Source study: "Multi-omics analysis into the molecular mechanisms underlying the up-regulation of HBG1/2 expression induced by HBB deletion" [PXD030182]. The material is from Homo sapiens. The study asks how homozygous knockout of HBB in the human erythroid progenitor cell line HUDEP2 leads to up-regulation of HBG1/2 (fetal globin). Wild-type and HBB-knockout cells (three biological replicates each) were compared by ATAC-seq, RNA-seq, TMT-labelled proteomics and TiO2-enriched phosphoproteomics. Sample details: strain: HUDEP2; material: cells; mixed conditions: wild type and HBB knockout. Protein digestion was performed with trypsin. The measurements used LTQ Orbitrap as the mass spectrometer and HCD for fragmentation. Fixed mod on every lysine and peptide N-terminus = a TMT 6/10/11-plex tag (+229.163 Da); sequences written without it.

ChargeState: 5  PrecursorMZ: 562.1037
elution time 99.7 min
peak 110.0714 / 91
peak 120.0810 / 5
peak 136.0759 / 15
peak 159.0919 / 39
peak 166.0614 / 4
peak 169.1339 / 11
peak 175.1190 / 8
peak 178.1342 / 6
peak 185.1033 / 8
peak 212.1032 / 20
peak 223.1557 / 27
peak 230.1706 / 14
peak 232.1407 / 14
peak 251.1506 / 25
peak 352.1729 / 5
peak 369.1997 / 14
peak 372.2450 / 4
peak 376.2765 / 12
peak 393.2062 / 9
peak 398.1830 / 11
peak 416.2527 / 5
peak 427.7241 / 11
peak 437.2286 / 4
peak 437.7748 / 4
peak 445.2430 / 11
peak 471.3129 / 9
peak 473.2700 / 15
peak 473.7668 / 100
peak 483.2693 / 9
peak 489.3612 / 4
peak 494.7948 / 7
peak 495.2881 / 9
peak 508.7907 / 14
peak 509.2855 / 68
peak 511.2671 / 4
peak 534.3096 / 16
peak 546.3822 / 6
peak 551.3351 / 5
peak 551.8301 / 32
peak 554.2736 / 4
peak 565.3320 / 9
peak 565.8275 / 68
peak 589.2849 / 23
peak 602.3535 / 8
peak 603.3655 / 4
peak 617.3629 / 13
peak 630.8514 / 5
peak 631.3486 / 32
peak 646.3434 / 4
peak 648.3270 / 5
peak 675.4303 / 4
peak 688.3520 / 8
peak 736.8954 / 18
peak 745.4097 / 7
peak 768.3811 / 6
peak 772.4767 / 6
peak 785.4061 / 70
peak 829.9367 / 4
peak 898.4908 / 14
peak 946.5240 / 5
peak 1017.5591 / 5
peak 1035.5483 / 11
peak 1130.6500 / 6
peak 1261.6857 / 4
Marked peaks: immonium H at 110.0714, immonium Y at 136.0759, immonium W at 159.0919, y1 at 175.1190, y3++ at 185.1033, int(PN) at 212.1032, int(LH-CO) at 223.1557, intact tag at 230.1706, y2 at 232.1407, int(LH) at 251.1506, y3-NH3 at 352.1729, y3 at 369.1997, y7++ at 393.2062, int(PNW) at 398.1830, b3++ at 416.2527, int(WLH) at 437.2286, b4++ at 473.7668, b5++ at 509.2855, int(PNWL) at 511.2671, int(PVGYH) at 554.2736, b6++ at 565.8275, y5 at 589.2849, b7++ at 631.3486, int(PNWLH) at 648.3270, y6 at 688.3520, b9++ at 736.8954, y7-NH3 at 768.3811, y7 at 785.4061, b10++ at 829.9367, y8 at 898.4908, b4 at 946.5240, b5 at 1017.5591, y9 at 1035.5483, b6 at 1130.6500, b7 at 1261.6857
Plausible peptides:
1) DKEN[Deamidated]ALMPNWLHLPVGYHGR (prob. 0.99)
Mods: deamidation on N4; Elemental formula: C122[13C]8H198N32[15N]2O33S; Calculated monoisotopic mass: 2805.4790 Da; Mass error: +1.1 ppm; Backbone bonds with an ion: 15 of 19; Organism: Homo sapiens; Observed mass: 2805.482 Da